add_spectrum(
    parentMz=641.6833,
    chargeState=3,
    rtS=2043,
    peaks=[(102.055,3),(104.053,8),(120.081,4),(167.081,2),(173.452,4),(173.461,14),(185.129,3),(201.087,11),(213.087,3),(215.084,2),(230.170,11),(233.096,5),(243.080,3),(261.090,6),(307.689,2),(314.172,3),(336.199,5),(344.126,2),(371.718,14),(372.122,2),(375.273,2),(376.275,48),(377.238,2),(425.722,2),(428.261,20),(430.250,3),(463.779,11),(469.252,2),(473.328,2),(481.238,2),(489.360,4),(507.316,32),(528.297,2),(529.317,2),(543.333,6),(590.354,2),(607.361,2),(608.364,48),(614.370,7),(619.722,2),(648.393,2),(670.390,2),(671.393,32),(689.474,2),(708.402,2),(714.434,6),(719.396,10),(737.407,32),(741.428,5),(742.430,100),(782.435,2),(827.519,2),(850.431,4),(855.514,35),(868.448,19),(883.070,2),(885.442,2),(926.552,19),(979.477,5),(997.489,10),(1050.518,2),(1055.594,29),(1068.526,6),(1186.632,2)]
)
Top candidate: (tmt)-AELAGALAEMETMK(tmt)
Conf.: high, 99%
Modifications: a TMT 6/10/11-plex tag on the N-terminus and a TMT 6/10/11-plex tag on K14
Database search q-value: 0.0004
Taxon: Homo sapiens
Measured neutral mass: 1922.028 Da
Assignments:
742.430 b6
608.364 y3
376.275 y1
855.514 b7
507.316 y2
737.407 y4
671.393 b5
1055.594 b9
868.448 y5
926.552 b8
201.087 int(AE)
230.170 tag ion
997.489 y6
719.396 y4-H2O
104.053 M immonium
614.370 b4
714.434 a6
261.090 int(EM)
1068.526 y7
543.333 b3
979.477 y6-H2O
233.096 int(TM)
850.431 y5-H2O
102.055 E immonium
430.250 b2
243.080 int(EM-H2O)
185.129 int(LA)
314.172 int(ELA)
425.722 y5-H2O++
590.354 y3-H2O
827.519 a7
1050.518 y7-H2O
1186.632 b10
215.084 int(TM-H2O)

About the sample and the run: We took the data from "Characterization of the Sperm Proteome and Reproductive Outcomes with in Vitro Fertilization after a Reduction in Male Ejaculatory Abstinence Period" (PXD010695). Source organism: Homo sapiens. Conditions of this sample: material: sperm from semen; clinical group: normal. Digest: trypsin. Acquired on Orbitrap Fusion with HCD.